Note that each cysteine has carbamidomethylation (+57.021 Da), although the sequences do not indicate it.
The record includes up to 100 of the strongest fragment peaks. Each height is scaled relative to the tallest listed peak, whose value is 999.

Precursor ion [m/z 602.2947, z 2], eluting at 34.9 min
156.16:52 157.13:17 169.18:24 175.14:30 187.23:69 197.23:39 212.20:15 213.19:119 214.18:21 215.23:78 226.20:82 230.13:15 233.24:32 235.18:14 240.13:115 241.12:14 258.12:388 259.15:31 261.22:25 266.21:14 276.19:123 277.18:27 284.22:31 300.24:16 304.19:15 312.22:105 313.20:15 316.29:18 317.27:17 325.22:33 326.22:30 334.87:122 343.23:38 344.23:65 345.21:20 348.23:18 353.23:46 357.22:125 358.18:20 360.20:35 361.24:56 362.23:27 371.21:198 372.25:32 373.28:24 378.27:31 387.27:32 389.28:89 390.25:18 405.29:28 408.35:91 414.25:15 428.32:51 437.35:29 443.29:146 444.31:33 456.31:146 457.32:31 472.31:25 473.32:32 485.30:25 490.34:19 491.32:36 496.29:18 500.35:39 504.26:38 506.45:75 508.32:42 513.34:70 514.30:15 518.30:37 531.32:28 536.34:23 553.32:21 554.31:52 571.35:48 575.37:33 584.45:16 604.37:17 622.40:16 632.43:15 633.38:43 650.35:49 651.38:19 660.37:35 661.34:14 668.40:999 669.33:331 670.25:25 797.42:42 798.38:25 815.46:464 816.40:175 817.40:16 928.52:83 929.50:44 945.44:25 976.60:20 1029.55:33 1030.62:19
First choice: SSTLFPQMVGH, very high
Formula: C53H82N14O16S
Monoisotopic mass: 1202.5754 Da
Mass error: -0.5 ppm
Explained intensity: 63%
Backbone bonds with an ion: 9 of 10
Residues whose order the peaks leave open: none
Annotation:
| m/z | ion |
|---|---|
| 156.16 | y1+ |
| 213.19 | y2+ |
| 312.22 | y3+ |
| 443.29 | y4+ |
| 571.35 | y5+ |
| 668.40 | y6+ |
| 334.87 | y6++ |
| 815.46 | y7+ |
| 408.35 | y7++ |
| 928.52 | y8+ |
| 1029.55 | y9+ |
| 175.14 | b2+ |
| 276.19 | b3+ |
| 389.28 | b4+ |
| 536.34 | b5+ |
| 633.38 | b6+ |
| 553.32 | y5-H2O+ |
| 554.31 | y5-NH3+ |
| 650.35 | y6-H2O+ |
| 797.42 | y7-H2O+ |
| 258.12 | b3-H2O+ |
| 371.21 | b4-H2O+ |
| 518.30 | b5-H2O+ |
| 361.24 | a4+ |
| 508.32 | a5+ |
| 390.25 | b4+ isotope |
| 444.31 | y4+ isotope |
| 669.33 | y6+ isotope |
| 816.40 | y7+ isotope |
| 929.50 | y8+ isotope |

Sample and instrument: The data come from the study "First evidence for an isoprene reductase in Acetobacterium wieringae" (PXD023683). Sample conditions: organism: enrichment culture (Acetobacterium wieringae and Comamonas sp.); material: cells; medium: H2/bicarbonate minimal medium; treatment: isoprene; time: 10 days. Enzyme used for proteolysis: trypsin. Peptides were fragmented with HCD and the spectra were recorded on Orbitrap Fusion Lumos. Fragment tolerance: 0.5 m/z.